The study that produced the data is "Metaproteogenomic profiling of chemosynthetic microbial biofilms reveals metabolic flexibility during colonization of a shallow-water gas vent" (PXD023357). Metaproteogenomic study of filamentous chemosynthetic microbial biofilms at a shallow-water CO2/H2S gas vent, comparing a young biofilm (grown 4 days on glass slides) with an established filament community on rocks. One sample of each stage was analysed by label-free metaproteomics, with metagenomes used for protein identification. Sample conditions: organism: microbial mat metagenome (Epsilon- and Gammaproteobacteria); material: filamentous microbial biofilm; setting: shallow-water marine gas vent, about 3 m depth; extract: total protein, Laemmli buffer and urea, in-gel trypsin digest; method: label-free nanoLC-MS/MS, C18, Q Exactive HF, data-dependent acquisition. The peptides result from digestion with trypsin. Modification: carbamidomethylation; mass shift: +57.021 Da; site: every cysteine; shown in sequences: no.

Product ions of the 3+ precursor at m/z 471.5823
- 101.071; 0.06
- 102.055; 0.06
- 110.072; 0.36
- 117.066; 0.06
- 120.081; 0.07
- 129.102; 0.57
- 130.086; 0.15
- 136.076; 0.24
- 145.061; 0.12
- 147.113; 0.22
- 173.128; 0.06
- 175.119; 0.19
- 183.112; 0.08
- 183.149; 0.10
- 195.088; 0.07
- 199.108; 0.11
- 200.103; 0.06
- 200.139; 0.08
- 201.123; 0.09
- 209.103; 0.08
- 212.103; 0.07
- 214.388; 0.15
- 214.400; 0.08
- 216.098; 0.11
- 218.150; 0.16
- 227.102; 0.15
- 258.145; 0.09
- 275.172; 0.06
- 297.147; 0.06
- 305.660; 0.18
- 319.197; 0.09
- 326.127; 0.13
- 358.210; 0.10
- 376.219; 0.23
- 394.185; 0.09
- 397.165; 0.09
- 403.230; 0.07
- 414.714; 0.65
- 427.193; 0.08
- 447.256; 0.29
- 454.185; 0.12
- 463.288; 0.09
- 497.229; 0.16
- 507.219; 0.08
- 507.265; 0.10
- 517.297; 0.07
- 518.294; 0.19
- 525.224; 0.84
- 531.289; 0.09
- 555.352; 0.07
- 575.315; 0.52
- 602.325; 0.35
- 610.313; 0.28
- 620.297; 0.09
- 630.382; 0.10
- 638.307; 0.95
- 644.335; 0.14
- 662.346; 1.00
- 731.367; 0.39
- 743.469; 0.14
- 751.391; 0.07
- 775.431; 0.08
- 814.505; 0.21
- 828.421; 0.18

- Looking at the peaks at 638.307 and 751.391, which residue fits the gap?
  The gap comes to 113.084. The residue that fits is leucine or isoleucine (L/I), residue mass 113.084.

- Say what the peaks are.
  147.113 y1 +K
218.150 y2 +A
319.197 y3 +T
376.219 y4 +G
447.256 y5 +A
518.294 y6 +A
575.315 y7 +G
662.346 y8 +S
775.431 y9 +I
326.127 b3 +MGH
397.165 b4 +A
454.185 b5 +G
525.224 b6 +A
638.307 b7 +I
751.391 b8 +I
129.102 y1-H2O
130.086 y1-NH3
200.139 y2-H2O
201.123 y2-NH3
358.210 y4-H2O
644.335 y8-H2O
620.297 b7-H2O
497.229 a6
610.313 a7
117.066 int. SG-CO
145.061 int. SG
195.088 int. GH
200.103 int. AGA
209.103 int. HA
216.098 int. SGA
258.145 int. ISG
110.072 imm(H)

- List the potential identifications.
  MGHAGAIISGAAGTAK, 99%

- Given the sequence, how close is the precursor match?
  From the calculated m/z, 471.5820, an error of +0.6 ppm follows.

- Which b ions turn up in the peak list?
  b3, b4, b5, b6, b7 and b8.